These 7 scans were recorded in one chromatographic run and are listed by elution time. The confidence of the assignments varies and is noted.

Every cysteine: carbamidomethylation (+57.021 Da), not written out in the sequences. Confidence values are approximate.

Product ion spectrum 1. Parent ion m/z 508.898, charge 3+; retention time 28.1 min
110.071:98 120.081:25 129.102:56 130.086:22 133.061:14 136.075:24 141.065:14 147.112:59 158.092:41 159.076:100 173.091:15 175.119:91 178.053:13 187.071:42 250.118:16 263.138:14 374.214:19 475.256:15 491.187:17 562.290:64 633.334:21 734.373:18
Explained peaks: 110.07 is imm(H); 158.09 is y1-NH3; 159.08 is a2; 173.09 is int. TA; 175.12 is y1; 187.07 is b2; 374.21 is y4; 475.26 is y5; 562.29 is y6; 633.33 is y7; 734.37 is y8
Assignment: DADGHGTHTASTAAGR
Match probability: 90%
Modifications: none
Elemental formula: C59H93N23O25
Matched intensity: 66%
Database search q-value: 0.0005

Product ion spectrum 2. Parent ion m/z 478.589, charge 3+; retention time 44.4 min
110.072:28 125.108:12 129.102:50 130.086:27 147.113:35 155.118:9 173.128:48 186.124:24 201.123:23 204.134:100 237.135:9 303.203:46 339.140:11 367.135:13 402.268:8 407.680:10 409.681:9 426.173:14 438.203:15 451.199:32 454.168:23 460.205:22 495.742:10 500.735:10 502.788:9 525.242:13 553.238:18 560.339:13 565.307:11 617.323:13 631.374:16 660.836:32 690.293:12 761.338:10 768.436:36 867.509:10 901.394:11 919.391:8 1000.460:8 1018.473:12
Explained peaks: 110.07 is imm(H); 129.10 is y1-H2O; 130.09 is y1-NH3; 147.11 is y1; 173.13 is a2; 186.12 is y2-H2O; 201.12 is b2; 204.13 is y2; 237.14 is int. HV; 303.20 is y3; 367.14 is int. GGDH; 402.27 is y4; 502.79 is y10++; 560.34 is y6; 617.32 is y13++; 631.37 is y7; 660.84 is y14++; 768.44 is y8; 867.51 is y9
Assignment: LSGGDHVHAGTVVGK
Match probability: 99%
Modifications: none
Elemental formula: C61H100N20O20
Matched intensity: 66%
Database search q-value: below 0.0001

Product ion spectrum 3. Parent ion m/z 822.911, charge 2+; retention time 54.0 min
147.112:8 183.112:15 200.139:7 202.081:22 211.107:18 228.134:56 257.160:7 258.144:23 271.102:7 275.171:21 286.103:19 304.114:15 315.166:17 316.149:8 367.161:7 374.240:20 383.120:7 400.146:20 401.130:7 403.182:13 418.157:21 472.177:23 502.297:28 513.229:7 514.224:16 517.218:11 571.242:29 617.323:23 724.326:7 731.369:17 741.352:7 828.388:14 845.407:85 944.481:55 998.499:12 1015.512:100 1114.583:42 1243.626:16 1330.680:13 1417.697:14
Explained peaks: 147.11 is y1; 200.14 is a2; 202.08 is int. NS; 211.11 is b2-NH3; 228.13 is b2; 257.16 is y2-H2O; 258.14 is y2-NH3; 275.17 is y2; 286.10 is int. SSE-H2O; 304.11 is int. SSE; 315.17 is b3; 316.15 is int. SEV; 374.24 is y3; 403.18 is int. SSEV; 418.16 is int. NSSE; 472.18 is int. NNDQ; 502.30 is y4; 513.23 is b5-H2O; 617.32 is y5; 731.37 is y6; 828.39 is y7-NH3; 845.41 is y7; 944.48 is y8; 998.50 is y9-NH3; 1015.51 is y9; 1114.58 is y10; 1243.63 is y11; 1417.70 is y13
Assignment: INSSEVAVNNDQVQK
Match probability: 99%
Modifications: none
Elemental formula: C67H113N21O27
Matched intensity: 83%
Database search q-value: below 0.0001

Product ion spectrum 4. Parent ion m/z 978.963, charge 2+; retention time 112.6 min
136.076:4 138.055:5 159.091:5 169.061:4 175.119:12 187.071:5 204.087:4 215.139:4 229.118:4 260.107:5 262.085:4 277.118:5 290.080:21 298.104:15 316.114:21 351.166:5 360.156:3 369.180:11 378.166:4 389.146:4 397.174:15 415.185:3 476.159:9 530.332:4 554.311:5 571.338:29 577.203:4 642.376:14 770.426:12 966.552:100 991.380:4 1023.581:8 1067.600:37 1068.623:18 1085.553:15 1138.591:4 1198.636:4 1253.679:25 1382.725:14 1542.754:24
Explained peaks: 159.09 is imm(W); 169.06 is b2-H2O; 175.12 is y1; 187.07 is b2; 229.12 is int. EV; 260.11 is int. VC; 262.09 is int. CE-CO; 290.08 is int. CE; 298.10 is b3-H2O; 316.11 is b3; 389.15 is int. EVC; 397.17 is b4-H2O; 415.19 is b4; 476.16 is int. CEW; 554.31 is y4-NH3; 571.34 is y4; 577.20 is int. CEWT; 642.38 is y5; 770.43 is y6; 966.55 is y8; 991.38 is b8; 1067.60 is y9; 1253.68 is y10; 1382.73 is y11; 1542.75 is y12
Assignment: EGEVCEWTPVQAPWLR
Match probability: 99%
Modifications: only the fixed ones
Elemental formula: C88H129N23O26S
Matched intensity: 80%
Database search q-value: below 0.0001

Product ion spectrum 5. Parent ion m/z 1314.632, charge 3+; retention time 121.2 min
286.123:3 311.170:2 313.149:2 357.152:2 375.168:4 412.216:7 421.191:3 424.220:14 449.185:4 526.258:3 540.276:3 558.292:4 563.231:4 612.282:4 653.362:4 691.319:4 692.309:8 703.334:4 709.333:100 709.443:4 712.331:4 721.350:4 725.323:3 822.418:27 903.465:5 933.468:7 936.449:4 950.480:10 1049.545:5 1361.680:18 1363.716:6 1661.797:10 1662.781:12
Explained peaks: 286.12 is int. PGM; 311.17 is b4-H2O; 313.15 is int. NPT; 357.15 is int. NNQ; 375.17 is int. QM[+15.9949]V; 412.22 is b5-H2O; 424.22 is y3; 449.19 is int. PGMY; 540.28 is b6-H2O; 558.29 is b6; 563.23 is int. PGMYN; 612.28 is y5; 653.36 is int. PTNVQL; 692.31 is y6-NH3; 703.33 is b7-H2O; 709.33 is y6; 721.35 is b7; 822.42 is y7; 903.47 is b9-H2O; 936.45 is y17-NH3++; 950.48 is y8; 1049.55 is y9; 1361.68 is y12; 1661.80 is y15
Assignment: LGGTTQYTVNNQM[+15.9949]VNATLMNIADNPTNVQLPGMYNK
Match probability: 45%
Also possible: LGGTTQYTVNNQMVNATLM[+15.9949]NIADNPTNVQLPGMYNK (confidence 45%)

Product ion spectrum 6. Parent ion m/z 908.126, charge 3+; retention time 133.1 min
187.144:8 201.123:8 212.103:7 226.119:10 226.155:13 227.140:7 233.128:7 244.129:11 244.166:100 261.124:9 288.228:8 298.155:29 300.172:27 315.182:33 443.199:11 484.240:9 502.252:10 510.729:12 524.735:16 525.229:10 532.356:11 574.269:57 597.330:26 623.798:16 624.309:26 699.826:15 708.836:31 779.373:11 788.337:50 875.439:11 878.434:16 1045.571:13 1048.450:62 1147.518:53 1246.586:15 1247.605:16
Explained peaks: 201.12 is int. VT; 226.16 is y2-H2O; 227.14 is y2-NH3; 233.13 is int. PY-CO; 244.17 is y2; 261.12 is int. PY; 300.17 is int. LW; 315.18 is int. WK; 443.20 is b8++; 524.74 is b9++; 574.27 is b10++; 623.80 is b11++; 708.84 is b13-H2O++; 788.34 is b7; 1048.45 is b9; 1147.52 is b10; 1246.59 is b11
Assignment: RPASNM[+15.9949]DPYVVTSMIADTTILWKP
Match probability: 90%
Modifications: oxidation on M6
Elemental formula: C121H192N30O37S2
Matched intensity: 67%
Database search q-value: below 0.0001

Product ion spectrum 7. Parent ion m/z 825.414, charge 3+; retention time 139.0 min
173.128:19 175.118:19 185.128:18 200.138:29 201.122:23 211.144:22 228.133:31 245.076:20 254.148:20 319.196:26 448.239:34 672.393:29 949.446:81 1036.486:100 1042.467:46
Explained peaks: 185.13 is int. IA; 200.14 is a2; 201.12 is y2-NH3; 228.13 is b2; 245.08 is int. DE; 319.20 is y3; 448.24 is y4; 949.45 is y9; 1036.49 is y10; 1042.47 is b9
Assignment: NLDQDVLDEVIAISSDEAVETAK
Match probability: 90%
Modifications: none
Elemental formula: C104H172N26O43
Matched intensity: 79%
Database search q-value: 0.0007

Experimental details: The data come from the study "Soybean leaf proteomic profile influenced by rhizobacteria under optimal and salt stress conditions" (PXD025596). The sample is from Glycine max. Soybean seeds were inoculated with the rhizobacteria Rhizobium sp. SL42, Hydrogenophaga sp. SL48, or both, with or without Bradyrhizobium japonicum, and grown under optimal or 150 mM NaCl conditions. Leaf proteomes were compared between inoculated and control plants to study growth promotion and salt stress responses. Sample conditions: material: leaf; setting: growth chamber, vermiculite; time: 28 days after planting. Digest: trypsin. Acquisition was done on Q Exactive HF.